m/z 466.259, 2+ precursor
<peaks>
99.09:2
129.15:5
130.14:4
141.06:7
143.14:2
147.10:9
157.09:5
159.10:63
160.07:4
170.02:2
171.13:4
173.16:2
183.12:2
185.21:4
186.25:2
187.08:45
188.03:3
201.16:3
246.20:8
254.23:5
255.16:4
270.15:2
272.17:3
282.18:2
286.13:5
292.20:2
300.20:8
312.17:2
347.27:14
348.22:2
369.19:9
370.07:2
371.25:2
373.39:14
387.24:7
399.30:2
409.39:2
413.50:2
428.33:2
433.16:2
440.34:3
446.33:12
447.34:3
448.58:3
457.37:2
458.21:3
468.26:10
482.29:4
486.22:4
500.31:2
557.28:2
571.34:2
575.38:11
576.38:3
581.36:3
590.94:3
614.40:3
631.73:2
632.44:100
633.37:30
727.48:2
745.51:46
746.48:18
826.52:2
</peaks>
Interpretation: DALGEVTVK [99%]
PTMs: none; Matched intensity: 78%; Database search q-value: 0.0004; Protein: 2-isopropylmalate synthase (leuA, B8I1T7); Residues: 457-465; Neutral mass: 930.503 Da
What each peak is: 147.10 = y1, 246.20 = y2, 347.27 = y3, 446.33 = y4, 575.38 = y5, 632.44 = y6, 745.51 = y7, 373.39 = y7++, 187.08 = b2, 300.20 = b3, 486.22 = b5, 129.15 = y1-H2O, 614.40 = y6-H2O, 282.18 = b3-H2O, 468.26 = b5-H2O, 159.10 = a2, 272.17 = a3, 458.21 = a5, 457.37 = precursor-H2O++, 447.34 = y4 iso1, 576.38 = y5 iso1, 633.37 = y6 iso1, 746.48 = y7 iso1

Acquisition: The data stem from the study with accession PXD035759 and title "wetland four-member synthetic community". Cell pellets lysed in SDS/DTT buffer at 60 °C, TCA/acetone precipitation, filter-aided sample preparation with Trypsin/LysC digestion; 2D-LC-MS/MS, label-free, on an Orbitrap instrument. Experimental condition: organism: Ruminiclostridium cellulolyticum + Desulfovibrio vulgaris + Methanospirillum hungatei + Methanosaeta concilii; strain: H10 + Hildenborough + JF-1 + GP6; material: cells (quad-culture cell pellet); medium: modified VM medium with 10 g/L cellulose. Protease: trypsin. Spectra were recorded on LTQ Orbitrap Elite using HCD fragmentation. Expect fragment mass errors of up to 0.5 m/z.